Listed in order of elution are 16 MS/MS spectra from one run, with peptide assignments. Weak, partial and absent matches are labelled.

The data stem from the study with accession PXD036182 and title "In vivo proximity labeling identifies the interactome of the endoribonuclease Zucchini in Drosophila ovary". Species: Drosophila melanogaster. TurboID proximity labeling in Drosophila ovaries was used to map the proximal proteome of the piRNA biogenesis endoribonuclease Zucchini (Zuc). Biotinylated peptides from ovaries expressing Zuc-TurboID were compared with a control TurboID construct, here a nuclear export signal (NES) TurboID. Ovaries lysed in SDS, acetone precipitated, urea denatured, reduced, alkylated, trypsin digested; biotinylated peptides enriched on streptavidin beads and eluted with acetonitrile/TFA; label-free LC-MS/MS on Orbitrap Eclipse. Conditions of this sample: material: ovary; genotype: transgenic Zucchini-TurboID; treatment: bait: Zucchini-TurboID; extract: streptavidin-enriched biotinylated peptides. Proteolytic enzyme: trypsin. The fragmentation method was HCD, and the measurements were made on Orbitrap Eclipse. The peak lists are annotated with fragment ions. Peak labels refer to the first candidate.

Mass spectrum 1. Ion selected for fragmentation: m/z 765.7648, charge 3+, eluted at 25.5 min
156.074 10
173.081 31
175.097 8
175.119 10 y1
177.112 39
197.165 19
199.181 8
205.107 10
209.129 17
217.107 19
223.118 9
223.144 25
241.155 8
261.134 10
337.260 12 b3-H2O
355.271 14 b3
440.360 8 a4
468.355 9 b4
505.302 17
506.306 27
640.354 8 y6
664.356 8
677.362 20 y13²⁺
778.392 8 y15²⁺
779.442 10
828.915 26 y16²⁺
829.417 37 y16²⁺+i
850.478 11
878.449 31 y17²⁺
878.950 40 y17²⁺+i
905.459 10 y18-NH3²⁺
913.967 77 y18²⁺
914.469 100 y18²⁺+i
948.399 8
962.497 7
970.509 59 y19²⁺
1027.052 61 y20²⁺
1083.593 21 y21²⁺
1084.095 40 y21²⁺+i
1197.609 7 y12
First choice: KLLIAVTSDRGLC[+57.0215]GAVHTGVAR via the M+1 peak
Confidence: near certain
Theoretical neutral mass: 2293.2689 Da
Intensity explained: 66%

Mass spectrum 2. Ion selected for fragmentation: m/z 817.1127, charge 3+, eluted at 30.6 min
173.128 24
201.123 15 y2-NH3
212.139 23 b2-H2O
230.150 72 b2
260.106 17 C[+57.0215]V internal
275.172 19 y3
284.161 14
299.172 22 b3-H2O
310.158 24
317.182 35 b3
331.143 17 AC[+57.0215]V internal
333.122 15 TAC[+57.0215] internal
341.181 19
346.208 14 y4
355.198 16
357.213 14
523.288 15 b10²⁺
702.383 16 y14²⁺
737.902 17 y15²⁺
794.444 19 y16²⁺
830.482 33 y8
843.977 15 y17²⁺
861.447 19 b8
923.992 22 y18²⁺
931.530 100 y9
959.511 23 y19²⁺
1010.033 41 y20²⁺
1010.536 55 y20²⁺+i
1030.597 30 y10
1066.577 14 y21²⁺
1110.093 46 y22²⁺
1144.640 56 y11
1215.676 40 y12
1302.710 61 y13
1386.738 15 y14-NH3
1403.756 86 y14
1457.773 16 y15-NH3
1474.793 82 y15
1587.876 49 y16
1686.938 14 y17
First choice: TKSITAC[+57.0215]VLATSANVTSQRLAGAK via the M+1 peak
Confidence: near certain
Theoretical neutral mass: 2447.3166 Da
Intensity explained: 91%

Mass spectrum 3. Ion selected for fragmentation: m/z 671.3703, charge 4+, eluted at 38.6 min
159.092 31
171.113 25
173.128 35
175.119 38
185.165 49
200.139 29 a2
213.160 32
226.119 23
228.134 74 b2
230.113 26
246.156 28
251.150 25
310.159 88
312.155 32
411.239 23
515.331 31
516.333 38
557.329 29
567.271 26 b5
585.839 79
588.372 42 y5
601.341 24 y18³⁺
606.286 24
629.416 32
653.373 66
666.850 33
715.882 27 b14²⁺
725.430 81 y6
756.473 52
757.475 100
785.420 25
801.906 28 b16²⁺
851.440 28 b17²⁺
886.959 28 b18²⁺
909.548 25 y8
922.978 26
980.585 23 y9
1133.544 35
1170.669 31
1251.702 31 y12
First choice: INMAHLSIVGSHAVN[+0.9840]GVAAIHSQILK via the M+1 peak
Confidence: very likely
Theoretical neutral mass: 2680.4483 Da
Intensity explained: 31%

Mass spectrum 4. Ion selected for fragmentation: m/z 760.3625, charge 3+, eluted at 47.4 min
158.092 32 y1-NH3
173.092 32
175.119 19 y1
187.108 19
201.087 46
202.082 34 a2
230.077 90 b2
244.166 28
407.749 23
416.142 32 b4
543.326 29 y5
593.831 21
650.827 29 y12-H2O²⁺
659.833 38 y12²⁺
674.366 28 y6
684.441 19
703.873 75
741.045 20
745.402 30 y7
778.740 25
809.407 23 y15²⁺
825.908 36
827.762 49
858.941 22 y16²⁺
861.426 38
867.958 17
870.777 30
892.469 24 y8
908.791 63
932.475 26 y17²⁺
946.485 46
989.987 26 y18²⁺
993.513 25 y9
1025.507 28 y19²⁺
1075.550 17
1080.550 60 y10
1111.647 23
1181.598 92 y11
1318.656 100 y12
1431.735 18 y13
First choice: [+57.0215]-GDADFVDAIHTSTFAMGTPIR
Confidence: toss-up
Next best: GD[+57.0215]ADFVDAIHTSTFAMGTPIR - long shot

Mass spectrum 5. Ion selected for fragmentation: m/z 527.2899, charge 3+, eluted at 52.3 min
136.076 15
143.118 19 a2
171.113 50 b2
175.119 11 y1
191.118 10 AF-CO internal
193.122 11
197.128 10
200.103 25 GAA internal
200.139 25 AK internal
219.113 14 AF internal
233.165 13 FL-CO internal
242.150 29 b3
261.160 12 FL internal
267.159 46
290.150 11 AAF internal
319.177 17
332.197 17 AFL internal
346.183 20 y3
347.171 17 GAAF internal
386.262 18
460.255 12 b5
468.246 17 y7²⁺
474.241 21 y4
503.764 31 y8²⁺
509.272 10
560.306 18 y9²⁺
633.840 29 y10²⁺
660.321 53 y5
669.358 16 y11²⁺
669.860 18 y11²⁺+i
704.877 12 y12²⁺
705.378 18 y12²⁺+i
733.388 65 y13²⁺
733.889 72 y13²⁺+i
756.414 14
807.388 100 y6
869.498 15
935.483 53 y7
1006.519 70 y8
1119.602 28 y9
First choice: IGAAFLAKFWQGNR via the M+1 peak
Confidence: near certain
Theoretical neutral mass: 1577.8467 Da
Intensity explained: 85%

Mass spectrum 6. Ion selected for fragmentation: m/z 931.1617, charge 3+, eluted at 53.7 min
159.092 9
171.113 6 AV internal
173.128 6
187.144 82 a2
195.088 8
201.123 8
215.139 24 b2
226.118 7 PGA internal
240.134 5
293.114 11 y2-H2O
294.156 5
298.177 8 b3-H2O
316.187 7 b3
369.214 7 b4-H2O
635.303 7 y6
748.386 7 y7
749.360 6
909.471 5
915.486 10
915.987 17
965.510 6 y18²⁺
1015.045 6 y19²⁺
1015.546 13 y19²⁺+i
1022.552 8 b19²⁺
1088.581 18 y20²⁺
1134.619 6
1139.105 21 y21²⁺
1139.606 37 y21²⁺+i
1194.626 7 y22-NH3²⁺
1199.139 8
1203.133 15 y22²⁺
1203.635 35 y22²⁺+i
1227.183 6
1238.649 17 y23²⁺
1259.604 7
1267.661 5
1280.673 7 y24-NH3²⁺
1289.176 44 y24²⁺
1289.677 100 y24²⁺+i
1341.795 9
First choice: TITAQTFVIAVGGRPRYPDIPGAVEY
Confidence: very likely
Theoretical neutral mass: 2790.4705 Da
Intensity explained: 81%

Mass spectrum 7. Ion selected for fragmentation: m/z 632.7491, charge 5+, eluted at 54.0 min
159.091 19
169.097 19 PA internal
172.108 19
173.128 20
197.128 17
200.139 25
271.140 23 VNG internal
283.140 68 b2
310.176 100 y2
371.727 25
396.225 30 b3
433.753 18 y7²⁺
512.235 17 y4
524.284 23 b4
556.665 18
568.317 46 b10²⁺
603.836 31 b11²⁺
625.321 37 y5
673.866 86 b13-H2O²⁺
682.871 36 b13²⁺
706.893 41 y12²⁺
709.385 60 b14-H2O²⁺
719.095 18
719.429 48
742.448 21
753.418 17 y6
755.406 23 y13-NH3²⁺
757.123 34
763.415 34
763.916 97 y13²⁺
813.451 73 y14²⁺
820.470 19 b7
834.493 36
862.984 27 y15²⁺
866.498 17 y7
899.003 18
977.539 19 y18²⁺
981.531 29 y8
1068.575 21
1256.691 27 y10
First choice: [+57.0215]-PQLQKPAPAFAGTAVVNGVFKDIKLSDYK
Confidence: likely

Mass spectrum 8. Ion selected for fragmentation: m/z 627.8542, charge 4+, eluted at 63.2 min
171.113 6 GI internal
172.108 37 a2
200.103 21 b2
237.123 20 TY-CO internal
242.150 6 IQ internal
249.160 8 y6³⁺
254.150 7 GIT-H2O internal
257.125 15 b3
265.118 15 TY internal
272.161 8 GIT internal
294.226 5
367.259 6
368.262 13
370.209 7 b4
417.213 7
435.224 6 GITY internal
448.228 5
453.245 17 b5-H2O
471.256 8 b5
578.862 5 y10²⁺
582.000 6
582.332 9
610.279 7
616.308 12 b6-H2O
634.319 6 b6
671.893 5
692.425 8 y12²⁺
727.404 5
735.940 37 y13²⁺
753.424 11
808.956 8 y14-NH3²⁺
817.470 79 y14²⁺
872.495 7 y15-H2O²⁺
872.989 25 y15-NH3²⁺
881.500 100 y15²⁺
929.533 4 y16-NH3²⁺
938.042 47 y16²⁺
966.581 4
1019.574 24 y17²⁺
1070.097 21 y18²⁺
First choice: [+57.0215]-AAGITYIQYSNIAARILRESLK
Confidence: likely

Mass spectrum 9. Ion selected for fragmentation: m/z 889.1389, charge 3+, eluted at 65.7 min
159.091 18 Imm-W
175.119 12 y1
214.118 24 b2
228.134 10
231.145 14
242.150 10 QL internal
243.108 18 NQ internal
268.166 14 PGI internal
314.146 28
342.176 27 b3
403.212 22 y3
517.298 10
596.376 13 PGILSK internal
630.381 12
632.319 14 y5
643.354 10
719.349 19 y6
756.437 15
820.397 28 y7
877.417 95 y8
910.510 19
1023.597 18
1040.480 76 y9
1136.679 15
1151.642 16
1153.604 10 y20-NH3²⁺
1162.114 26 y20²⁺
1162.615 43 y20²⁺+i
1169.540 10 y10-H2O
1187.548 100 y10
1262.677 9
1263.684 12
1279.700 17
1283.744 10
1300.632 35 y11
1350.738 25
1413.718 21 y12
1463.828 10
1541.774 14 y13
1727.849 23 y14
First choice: VNQPGILSKWQLIFYGTSTQPMR via the M+1 peak
Confidence: near certain
Theoretical neutral mass: 2663.3894 Da
Intensity explained: 73%

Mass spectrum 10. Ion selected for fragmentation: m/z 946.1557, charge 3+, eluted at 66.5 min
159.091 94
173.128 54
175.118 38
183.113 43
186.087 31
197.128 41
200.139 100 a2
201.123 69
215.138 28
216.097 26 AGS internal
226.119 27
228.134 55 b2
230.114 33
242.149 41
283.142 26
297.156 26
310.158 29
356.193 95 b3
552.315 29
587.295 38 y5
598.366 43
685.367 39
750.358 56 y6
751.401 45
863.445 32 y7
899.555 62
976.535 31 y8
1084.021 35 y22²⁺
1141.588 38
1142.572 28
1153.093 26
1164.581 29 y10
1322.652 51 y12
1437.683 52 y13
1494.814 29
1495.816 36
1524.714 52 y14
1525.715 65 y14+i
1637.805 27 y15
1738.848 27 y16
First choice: NLQLSLAAAGSATLSDGTGMLIYHMATK via the M+1 peak
Confidence: very likely
Theoretical neutral mass: 2834.4307 Da
Intensity explained: 45%

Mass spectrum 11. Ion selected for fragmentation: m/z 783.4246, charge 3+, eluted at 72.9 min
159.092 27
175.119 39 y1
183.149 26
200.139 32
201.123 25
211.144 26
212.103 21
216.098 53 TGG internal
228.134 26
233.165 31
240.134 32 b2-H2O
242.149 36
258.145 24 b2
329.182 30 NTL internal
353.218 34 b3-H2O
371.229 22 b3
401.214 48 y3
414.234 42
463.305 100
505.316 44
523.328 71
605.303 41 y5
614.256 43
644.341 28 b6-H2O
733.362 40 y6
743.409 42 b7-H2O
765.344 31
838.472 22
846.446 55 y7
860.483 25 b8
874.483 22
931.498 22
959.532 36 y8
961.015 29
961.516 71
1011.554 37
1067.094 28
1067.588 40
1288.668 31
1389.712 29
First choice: [+57.0215]-LSLFGSVVVTGGNTLLQGFPER
Confidence: long shot

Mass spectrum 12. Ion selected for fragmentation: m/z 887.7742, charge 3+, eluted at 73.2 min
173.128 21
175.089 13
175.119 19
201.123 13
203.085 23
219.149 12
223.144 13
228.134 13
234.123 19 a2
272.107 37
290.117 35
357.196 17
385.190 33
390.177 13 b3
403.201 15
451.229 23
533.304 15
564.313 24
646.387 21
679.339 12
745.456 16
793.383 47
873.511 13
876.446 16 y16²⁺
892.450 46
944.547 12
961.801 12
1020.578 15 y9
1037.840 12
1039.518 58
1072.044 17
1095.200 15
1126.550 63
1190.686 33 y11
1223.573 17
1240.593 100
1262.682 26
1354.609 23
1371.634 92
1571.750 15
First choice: NFQEYQVC[+57.0215]C[+57.0215]AAVGLTGDIFRALK via the M+1 peak
Confidence: toss-up

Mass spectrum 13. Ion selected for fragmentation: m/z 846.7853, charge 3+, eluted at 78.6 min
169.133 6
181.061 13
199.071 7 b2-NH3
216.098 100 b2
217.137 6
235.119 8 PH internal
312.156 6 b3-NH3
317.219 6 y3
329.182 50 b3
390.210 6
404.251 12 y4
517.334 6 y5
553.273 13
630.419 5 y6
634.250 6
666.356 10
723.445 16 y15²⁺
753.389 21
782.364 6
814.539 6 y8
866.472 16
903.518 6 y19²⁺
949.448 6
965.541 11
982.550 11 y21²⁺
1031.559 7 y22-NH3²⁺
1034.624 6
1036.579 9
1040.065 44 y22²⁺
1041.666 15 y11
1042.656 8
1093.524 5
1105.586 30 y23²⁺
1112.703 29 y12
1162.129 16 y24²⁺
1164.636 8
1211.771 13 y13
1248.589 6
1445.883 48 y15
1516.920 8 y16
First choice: SQLMN[+0.9840]GTSMAAPHVAGAVALLISGLK
Confidence: very likely
Theoretical neutral mass: 2537.3346 Da
Intensity explained: 73%

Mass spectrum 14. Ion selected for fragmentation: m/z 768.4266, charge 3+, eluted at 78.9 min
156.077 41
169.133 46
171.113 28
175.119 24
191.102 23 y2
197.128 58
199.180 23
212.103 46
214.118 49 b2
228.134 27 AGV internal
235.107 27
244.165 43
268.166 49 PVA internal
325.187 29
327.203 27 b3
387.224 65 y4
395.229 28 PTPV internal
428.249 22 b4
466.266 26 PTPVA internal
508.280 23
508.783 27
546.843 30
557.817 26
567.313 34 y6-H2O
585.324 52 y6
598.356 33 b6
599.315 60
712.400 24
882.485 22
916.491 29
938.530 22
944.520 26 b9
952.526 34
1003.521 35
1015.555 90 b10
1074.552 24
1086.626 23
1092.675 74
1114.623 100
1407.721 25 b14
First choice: VNLTGIFQAAYTAGVVLPTPVAT
Confidence: very likely
Theoretical neutral mass: 2302.2573 Da
Intensity explained: 39%

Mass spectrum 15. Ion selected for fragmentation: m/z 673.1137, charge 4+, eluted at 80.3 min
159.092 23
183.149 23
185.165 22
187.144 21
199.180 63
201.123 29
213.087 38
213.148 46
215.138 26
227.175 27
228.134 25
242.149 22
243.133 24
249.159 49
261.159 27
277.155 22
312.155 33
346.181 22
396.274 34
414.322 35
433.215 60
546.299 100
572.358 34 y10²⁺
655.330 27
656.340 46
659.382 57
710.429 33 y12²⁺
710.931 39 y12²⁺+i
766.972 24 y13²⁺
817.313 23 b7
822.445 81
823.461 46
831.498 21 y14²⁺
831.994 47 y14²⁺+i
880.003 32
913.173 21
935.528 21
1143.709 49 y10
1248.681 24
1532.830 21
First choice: EALNC[+57.0215]NDPLEIYISVVDILKKNK via the M+1 peak
Confidence: very likely
Theoretical neutral mass: 2687.4204 Da
Intensity explained: 19%

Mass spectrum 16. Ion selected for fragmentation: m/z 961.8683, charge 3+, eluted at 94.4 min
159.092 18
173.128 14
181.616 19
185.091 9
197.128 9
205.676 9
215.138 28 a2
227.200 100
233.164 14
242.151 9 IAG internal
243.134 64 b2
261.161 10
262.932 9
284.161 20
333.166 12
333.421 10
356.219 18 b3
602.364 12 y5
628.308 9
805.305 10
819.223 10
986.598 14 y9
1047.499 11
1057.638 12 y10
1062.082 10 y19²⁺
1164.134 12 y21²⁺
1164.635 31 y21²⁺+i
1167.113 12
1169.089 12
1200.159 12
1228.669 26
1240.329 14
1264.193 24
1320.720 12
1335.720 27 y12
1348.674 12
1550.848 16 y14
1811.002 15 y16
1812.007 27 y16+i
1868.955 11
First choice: LEIAGAGFVNVFLSKDYASLALSNLLR via the M+2 peak
Confidence: likely
Next best: LEIAGAGFVN[+0.9840]VFLSKDYASLALSNLLR via the M+1 peak - long shot